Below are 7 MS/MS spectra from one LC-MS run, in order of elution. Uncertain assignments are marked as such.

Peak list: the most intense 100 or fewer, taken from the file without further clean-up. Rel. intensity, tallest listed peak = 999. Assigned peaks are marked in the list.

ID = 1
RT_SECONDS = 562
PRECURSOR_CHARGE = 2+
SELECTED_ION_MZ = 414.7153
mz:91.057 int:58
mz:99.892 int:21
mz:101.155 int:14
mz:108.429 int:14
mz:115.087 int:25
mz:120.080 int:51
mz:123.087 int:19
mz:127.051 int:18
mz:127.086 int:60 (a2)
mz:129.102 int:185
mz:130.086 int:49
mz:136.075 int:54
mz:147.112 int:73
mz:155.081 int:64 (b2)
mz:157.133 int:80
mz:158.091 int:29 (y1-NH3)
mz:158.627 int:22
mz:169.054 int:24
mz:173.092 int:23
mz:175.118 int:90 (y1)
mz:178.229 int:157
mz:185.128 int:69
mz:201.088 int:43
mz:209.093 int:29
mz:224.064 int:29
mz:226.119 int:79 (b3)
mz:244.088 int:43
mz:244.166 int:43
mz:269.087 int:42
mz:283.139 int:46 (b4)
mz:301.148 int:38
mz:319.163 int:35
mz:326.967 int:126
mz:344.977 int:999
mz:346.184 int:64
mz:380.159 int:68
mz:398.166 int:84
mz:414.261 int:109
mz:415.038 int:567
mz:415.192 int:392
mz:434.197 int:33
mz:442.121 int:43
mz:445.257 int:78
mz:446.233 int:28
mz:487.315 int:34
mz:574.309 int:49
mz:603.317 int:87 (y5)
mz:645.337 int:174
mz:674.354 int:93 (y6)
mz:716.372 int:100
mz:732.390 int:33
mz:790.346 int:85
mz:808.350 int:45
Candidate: GPAGEELR
Match confidence: toss-up, 45%
Other candidates: none found
Observed mass: 827.416 Da

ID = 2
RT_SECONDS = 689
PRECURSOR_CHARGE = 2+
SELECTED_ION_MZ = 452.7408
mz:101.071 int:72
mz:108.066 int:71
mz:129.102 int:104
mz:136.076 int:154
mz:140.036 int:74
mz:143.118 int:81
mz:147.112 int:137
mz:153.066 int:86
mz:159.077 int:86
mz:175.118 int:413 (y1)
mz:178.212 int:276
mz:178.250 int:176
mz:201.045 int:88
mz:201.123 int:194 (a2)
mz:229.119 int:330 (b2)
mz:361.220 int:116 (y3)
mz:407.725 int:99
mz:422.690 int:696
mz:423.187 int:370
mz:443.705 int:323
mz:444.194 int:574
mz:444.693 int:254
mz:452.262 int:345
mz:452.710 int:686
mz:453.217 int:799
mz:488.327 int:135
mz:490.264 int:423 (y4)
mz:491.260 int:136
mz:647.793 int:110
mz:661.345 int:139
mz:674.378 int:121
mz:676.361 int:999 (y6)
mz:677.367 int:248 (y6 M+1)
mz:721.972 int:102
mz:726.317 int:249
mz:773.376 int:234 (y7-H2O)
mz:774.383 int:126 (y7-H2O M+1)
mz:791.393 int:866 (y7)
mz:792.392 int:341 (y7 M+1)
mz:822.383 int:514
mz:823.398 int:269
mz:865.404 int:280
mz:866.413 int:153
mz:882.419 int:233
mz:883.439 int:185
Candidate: IDSVEVSR
Match confidence: very likely, 85%
Other candidates: none found
Modified residues: none | Intensity explained: 34% | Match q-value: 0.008 | Observed mass: 903.467 Da | Stretches of unproven order: S3-V4, V6-S7

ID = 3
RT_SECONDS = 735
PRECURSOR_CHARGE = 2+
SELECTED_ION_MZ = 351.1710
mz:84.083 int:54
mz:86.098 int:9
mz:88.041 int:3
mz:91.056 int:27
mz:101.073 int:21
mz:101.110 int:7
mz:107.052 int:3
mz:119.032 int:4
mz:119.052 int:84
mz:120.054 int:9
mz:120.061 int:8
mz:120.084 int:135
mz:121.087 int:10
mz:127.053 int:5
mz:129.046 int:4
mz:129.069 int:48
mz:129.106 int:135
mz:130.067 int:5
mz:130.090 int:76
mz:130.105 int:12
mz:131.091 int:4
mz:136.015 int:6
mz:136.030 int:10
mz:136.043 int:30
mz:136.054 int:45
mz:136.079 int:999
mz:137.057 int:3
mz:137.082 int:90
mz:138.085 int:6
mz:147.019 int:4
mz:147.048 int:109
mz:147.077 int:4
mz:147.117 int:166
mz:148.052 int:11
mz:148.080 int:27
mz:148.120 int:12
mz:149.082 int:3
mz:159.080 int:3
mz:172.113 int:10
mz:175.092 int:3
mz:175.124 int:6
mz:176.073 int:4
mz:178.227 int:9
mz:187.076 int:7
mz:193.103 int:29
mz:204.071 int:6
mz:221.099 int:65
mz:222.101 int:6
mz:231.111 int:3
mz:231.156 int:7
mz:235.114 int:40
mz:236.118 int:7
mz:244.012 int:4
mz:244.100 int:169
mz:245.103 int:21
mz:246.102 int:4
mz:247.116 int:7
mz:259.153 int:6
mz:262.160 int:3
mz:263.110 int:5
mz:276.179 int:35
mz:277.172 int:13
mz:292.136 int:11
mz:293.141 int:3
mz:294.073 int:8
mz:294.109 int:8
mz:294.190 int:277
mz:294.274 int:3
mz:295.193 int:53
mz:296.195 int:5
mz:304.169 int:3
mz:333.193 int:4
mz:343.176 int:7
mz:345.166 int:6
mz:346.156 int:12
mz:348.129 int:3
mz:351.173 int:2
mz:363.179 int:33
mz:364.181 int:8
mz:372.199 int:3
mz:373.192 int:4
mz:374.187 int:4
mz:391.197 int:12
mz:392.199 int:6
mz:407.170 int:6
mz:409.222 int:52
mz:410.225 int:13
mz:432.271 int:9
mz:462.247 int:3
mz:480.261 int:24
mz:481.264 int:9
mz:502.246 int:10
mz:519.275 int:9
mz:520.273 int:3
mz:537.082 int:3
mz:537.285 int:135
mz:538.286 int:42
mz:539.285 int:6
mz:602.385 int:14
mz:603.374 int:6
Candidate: not identified
Observed mass: 700.327 Da

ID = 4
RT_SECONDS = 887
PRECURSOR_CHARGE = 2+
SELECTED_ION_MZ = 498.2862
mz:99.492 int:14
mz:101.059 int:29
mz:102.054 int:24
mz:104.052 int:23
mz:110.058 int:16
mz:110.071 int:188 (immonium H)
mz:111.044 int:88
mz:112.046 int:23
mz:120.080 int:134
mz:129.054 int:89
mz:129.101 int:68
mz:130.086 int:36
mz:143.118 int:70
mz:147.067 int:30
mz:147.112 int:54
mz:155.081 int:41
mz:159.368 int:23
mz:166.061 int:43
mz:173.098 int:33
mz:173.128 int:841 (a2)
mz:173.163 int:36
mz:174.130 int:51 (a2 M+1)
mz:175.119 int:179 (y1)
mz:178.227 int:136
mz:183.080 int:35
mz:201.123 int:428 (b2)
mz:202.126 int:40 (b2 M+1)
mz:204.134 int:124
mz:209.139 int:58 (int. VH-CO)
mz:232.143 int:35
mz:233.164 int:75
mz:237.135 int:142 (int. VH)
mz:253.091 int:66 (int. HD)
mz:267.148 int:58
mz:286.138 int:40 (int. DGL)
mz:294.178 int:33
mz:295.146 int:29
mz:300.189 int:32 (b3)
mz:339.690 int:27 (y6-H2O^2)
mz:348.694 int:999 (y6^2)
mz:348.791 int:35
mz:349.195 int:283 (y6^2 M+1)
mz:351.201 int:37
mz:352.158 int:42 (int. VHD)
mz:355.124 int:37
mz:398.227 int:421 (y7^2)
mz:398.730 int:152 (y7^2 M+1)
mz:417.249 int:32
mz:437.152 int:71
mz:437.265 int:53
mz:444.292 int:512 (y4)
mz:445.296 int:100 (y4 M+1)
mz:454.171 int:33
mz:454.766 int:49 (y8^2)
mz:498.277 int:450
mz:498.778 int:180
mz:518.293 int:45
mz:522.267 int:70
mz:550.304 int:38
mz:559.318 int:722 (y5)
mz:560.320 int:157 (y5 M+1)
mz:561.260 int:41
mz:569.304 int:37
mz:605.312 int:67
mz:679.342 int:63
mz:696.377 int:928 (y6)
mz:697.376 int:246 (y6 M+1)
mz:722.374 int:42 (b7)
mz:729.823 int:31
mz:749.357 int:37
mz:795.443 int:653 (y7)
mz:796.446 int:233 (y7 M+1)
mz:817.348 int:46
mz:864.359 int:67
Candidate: SIVHDGLVR
Match confidence: near certain, 98%
Other candidates: none found
Modified residues: none | Intensity explained: 73% | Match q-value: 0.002 | Observed mass: 994.558 Da | Stretches of unproven order: G6-L7

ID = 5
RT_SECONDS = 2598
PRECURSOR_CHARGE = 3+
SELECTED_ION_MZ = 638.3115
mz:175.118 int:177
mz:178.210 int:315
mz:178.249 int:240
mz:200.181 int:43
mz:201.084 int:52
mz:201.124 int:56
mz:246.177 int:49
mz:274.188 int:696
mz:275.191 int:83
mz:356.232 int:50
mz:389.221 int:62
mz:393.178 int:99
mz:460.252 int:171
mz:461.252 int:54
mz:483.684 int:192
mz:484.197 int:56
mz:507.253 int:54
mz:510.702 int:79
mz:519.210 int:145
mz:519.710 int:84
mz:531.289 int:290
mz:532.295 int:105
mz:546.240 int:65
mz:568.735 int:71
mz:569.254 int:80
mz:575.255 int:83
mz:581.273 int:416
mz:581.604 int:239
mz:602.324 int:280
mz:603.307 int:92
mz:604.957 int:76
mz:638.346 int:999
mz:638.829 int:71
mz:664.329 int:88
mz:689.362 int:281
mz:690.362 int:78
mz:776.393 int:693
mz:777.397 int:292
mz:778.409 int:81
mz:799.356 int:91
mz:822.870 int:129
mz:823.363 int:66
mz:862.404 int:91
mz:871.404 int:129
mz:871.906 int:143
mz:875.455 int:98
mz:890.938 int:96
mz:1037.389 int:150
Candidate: unidentified
Observed mass: 1911.913 Da

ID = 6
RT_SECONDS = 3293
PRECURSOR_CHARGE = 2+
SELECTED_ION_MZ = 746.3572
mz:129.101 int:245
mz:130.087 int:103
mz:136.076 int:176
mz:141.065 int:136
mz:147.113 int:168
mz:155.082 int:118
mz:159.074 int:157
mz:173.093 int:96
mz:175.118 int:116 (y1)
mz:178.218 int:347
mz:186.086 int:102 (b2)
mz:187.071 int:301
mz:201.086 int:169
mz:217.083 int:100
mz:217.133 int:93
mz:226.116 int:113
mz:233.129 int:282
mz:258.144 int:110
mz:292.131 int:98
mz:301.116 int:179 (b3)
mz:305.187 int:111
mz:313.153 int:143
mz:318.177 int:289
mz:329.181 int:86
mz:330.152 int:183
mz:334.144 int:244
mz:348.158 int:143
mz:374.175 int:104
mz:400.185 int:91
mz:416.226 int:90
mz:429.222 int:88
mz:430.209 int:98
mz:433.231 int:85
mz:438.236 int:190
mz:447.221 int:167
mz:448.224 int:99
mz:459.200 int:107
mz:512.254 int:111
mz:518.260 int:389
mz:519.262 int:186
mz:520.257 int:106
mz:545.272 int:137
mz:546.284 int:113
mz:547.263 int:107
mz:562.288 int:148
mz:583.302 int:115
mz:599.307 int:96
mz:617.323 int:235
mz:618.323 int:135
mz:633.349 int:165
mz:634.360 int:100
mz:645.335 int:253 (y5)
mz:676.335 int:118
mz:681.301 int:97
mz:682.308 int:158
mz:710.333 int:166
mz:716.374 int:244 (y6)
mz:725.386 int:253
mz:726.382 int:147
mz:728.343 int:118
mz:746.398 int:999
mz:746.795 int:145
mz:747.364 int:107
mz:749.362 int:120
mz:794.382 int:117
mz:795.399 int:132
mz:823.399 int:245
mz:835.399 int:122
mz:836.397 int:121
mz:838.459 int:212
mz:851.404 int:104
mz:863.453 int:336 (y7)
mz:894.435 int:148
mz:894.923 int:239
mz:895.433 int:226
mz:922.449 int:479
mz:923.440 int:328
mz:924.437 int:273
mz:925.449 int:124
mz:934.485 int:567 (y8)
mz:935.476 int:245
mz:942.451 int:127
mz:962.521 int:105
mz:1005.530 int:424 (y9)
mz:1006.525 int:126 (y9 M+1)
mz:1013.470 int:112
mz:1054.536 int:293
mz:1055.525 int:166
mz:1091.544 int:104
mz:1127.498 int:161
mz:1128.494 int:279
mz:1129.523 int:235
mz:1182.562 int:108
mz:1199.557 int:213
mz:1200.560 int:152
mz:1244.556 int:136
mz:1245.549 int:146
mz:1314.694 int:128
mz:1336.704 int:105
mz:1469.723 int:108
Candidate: ANDWAAFAPMLER
Match confidence: very likely, 90%
Other candidates: none found
Modified residues: none | Intensity explained: 13% | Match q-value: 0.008 | Observed mass: 1490.700 Da | Stretches of unproven order: A1-N2, P9-E12

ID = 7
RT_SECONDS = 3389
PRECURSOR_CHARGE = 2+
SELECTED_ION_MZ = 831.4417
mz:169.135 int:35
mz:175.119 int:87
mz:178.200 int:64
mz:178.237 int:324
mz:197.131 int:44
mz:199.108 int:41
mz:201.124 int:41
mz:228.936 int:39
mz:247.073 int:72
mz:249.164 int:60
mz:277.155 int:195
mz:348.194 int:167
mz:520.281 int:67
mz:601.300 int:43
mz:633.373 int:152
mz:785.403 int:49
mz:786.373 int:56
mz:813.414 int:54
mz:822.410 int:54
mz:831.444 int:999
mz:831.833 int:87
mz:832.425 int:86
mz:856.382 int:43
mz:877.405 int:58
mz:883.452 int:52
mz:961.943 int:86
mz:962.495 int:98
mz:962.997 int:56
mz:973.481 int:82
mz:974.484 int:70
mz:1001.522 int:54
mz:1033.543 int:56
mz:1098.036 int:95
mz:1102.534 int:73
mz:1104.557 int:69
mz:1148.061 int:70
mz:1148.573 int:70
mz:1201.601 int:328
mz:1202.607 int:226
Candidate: no confident match
Observed mass: 1660.869 Da

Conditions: Origin (species): Pyropia haitanensis. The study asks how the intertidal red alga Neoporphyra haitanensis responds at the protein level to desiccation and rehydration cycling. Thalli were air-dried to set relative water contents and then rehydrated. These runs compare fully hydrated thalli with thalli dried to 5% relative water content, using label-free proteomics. Freeze-dried thalli lysed in SDT buffer, acetone-precipitated, trypsin-digested, desalted; peptides fractionated and analysed by nano-LC (Easy-nLC 1200, PepMap C18) MS/MS on an Orbitrap Fusion Lumos; label-free quantification. Conditions of this sample: material: thalli; treatment: desiccation to 5% relative water content. The digesting enzyme was trypsin. Which instrument and fragmentation? Orbitrap Fusion Lumos and HCD.